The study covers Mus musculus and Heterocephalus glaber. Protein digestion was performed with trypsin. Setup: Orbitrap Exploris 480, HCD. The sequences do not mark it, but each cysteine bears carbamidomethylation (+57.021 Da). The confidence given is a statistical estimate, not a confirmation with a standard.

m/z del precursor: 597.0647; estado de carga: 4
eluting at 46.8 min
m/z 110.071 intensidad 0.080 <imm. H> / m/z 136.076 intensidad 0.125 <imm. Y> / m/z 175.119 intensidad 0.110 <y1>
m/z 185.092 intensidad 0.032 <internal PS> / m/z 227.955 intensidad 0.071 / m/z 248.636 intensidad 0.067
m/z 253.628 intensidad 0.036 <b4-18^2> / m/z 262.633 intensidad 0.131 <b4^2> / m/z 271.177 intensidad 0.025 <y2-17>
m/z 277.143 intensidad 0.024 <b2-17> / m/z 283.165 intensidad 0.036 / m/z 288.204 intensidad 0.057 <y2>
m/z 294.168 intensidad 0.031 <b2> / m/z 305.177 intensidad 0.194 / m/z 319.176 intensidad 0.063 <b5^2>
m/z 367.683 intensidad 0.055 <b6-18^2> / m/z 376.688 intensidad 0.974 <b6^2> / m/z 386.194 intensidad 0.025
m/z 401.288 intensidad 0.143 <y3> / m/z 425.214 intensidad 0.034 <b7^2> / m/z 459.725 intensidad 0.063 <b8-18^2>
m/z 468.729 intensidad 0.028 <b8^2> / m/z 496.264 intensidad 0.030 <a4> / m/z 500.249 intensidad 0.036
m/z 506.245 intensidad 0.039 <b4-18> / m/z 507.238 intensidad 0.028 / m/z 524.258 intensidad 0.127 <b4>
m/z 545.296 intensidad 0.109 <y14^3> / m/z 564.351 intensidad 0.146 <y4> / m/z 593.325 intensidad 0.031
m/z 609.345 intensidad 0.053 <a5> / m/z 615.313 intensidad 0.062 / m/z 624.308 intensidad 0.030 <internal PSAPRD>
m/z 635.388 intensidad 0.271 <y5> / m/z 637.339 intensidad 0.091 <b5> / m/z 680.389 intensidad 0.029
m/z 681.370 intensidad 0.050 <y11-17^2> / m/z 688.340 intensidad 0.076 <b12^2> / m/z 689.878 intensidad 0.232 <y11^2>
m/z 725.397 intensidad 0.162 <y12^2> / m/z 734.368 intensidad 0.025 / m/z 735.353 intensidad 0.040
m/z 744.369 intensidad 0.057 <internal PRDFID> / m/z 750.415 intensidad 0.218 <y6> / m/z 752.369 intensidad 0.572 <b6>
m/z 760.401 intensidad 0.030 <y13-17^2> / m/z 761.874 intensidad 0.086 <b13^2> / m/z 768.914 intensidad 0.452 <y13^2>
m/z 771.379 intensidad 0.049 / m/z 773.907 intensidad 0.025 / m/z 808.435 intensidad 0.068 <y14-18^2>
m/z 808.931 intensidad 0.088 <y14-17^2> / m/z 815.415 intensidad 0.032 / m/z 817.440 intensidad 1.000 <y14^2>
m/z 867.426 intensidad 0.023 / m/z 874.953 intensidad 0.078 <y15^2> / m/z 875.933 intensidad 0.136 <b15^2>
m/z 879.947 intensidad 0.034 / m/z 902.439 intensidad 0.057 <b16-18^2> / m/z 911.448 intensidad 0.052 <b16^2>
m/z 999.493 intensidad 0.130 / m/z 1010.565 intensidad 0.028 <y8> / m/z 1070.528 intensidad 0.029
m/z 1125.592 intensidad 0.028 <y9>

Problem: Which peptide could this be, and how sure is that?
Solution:
1. HRETLDPSAPRDFIDAYLLR | confident

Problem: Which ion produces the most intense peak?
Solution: The ion observed at m/z 817.440 is y14^2. It represents the last 14 residues (PSAPRDFIDAYLLR), charge 2+.

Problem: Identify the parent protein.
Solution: Cytochrome P450 (LOC101716410, A0AAX6QIG1, Heterocephalus glaber), residues 252 to 271.